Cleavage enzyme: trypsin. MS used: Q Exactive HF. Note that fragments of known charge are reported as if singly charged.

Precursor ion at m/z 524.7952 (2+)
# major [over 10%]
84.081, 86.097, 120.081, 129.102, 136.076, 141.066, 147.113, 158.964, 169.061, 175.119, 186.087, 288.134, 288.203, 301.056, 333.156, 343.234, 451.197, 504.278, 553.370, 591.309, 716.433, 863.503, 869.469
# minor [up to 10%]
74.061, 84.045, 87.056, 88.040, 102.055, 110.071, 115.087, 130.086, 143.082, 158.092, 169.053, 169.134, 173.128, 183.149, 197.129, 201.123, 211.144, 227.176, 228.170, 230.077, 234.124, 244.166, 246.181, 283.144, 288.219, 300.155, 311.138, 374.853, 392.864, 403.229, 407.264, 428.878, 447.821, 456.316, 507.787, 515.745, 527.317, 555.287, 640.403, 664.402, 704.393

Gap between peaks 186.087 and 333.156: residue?
Here the gap is 147.069, a match for phenylalanine (F) with its residue mass of 147.068.

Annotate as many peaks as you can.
{"84.081": "imm(K-NH3)", "86.097": "imm(L/I)", "87.056": "imm(N)", "120.081": "imm(F)", "129.102": "y1-H2O", "130.086": "y1-NH3", "136.076": "imm(Y)", "147.113": "y1", "158.092": "a2", "169.061": "b2-NH3", "169.134": "internal-PV-CO", "183.149": "internal-PL-CO", "186.087": "b2", "197.129": "internal-PV", "211.144": "internal-PL", "228.170": "y2-H2O", "246.181": "y2", "283.144": "internal-FY-CO", "311.138": "internal-FY", "333.156": "b3", "343.234": "y3", "407.264": "internal-PLPV", "456.316": "y4", "553.370": "y5", "716.433": "y6", "863.503": "y7"}

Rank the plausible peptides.
1. ANFYPLPVK, high

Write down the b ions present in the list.
b2 and b3.

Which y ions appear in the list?
y1, y2, y3, y4, y5, y6 and y7.